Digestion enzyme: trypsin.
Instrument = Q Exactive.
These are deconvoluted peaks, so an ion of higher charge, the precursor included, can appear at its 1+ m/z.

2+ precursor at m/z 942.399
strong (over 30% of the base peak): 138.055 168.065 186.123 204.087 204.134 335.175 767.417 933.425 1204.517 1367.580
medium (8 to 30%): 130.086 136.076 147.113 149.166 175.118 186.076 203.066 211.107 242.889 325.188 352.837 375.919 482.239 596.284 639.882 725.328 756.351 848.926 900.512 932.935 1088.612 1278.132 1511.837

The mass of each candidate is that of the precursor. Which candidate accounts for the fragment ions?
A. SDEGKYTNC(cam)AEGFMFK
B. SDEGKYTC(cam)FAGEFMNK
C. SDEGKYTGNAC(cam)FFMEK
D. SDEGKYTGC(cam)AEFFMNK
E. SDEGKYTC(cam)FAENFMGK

E (SDEGKYTC(cam)FAENFMGK).

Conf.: firm, 99%
What each peak is:
y1 147.113
y2 204.134
y3 335.175
y4 482.239
y5 596.284
y6 725.328
y10 1204.517
y11 1367.580
b2 203.066
y1-17 130.086
y2-18 186.123
immonium Y 136.076